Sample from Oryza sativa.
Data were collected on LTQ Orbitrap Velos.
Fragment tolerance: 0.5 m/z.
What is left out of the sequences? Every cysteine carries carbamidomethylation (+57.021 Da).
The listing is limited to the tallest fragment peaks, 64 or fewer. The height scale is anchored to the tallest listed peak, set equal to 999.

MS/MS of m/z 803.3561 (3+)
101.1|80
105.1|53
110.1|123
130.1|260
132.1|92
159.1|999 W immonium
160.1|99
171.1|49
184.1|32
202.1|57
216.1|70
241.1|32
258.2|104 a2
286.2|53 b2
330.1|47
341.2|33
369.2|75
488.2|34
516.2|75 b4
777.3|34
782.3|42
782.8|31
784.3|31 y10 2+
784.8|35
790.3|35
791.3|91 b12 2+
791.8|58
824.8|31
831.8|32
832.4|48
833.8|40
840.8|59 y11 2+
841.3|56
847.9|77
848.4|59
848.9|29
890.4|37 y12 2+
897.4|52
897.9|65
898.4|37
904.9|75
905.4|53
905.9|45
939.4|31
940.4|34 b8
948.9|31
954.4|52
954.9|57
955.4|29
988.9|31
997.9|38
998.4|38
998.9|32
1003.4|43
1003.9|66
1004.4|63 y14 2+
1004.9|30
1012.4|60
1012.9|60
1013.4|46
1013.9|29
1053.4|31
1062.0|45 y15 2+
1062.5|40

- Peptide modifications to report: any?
  Yes, as follows: phosphorylation on Y9, phosphorylation on Y15 and phosphorylation on S16.

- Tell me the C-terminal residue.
  R = arginine.

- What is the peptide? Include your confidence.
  {"WVDDLVLVY(+79.97)RKNELY(+79.97)S(+79.97)R": 0.99}

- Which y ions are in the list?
  y10, y11, y12, y14 and y15.

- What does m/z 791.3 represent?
  m/z 791.3, ion b12 2+, the first 12 residues (WVDDLVLVYRKN), charge 2+.

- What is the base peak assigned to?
  You are looking at W immonium at m/z 159.1, which corresponds to the immonium ion of tryptophan.